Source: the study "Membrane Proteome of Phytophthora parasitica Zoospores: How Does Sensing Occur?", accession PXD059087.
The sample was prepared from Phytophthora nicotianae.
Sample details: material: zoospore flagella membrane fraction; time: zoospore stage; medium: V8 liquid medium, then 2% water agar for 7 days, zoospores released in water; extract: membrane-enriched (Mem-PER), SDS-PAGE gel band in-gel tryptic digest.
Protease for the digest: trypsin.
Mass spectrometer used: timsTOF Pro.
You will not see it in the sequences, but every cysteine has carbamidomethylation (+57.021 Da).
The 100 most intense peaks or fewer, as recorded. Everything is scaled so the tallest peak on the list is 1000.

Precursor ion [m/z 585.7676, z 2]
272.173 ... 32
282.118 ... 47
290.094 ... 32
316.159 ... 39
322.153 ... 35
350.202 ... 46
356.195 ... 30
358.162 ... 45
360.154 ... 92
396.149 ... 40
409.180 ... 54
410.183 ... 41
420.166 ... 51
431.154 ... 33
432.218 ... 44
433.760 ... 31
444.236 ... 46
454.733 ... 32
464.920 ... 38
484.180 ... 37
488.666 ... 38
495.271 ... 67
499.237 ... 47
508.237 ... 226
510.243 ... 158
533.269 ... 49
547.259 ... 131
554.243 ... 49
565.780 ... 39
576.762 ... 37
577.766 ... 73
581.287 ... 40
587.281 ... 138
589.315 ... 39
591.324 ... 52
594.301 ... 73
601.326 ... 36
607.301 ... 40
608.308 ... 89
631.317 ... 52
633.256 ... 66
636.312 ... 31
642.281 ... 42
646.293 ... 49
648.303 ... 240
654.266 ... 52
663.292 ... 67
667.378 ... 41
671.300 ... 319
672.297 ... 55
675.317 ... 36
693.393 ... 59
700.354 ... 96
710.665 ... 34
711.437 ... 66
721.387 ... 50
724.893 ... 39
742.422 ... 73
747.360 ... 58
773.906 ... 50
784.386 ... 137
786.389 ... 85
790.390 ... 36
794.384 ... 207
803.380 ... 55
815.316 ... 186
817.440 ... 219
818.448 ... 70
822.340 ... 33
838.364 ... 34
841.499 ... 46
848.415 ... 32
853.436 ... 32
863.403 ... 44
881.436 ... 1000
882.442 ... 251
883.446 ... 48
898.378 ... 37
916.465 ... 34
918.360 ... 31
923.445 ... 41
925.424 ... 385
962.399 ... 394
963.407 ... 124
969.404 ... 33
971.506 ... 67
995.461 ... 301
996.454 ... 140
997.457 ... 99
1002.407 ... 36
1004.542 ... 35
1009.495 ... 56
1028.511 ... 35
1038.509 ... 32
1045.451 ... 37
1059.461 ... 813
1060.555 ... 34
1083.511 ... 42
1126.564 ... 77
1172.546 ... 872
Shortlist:
1. SSDPLYWM[+15.9949]R (almost certain, 99%)
Chemical formula: C52H75N13O16S
Calculated mass: 1169.5175 Da
Bonds covered: 6 of 8
Neutral mass: 1169.521 Da
Order not shown by the fragments: S2-D3, M8-R9
Ion assignments:
322.15,y(2)
508.24,y(3)
671.30,y(4)
784.39,y(5)
881.44,y(6)
1083.51,y(8)
290.09,b(3)
663.29,b(6)
444.24,y(3)-CH4SO
607.30,y(4)-CH4SO
654.27,y(4)-NH3
817.44,y(6)-CH4SO
576.76,precursor-H2O++
672.30,y(4) M+1
818.45,y(6)-CH4SO M+1
882.44,y(6) M+1
883.45,y(6) M+2